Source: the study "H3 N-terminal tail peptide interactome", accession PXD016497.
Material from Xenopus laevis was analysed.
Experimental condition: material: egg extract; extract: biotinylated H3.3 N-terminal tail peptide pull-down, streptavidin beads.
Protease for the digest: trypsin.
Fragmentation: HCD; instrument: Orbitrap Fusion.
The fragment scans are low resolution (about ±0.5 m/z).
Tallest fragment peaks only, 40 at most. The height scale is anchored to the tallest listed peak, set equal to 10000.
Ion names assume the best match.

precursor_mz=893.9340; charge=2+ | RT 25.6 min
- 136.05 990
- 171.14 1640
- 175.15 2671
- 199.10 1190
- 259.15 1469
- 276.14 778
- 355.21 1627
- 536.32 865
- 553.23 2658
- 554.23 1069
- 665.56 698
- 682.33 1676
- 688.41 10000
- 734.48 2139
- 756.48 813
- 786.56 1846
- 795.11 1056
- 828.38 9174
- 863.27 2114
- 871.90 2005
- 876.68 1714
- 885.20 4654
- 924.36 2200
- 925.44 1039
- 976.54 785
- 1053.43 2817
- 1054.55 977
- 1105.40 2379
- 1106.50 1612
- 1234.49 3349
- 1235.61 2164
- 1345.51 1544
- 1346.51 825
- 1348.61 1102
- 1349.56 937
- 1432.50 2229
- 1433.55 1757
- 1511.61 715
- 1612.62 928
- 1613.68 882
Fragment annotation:
Imm-Y: 136.05
a2: 171.14
y1: 175.15
b2: 199.10
y2-NH3: 259.15
y2: 276.14
b3: 355.21
y4: 553.23
y4 isotope: 554.23
y5: 682.33
b6: 734.48
b12²⁺: 756.48
y12²⁺: 795.11
b7: 863.27
precursor-H2O²⁺: 885.20
y7: 924.36
y7 isotope: 925.44
b8: 976.54
y8: 1053.43
y8 isotope: 1054.55
b9: 1105.40
b9 isotope: 1106.50
b10: 1234.49
b10 isotope: 1235.61
y10: 1345.51
y10 isotope: 1346.51
b11: 1348.61
b11 isotope: 1349.56
y11: 1432.50
y11 isotope: 1433.55
b12: 1511.61
b13: 1612.62
b13 isotope: 1613.68
Candidates, best first:
1. VVRSYEELEENYTR (99%)
Molecular formula: C77H119N21O28
Error: +0.1 ppm
Intensity explained: 68%
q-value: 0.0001
Measured neutral mass: 1785.853 Da
Residues whose order the peaks leave open: Y5-E6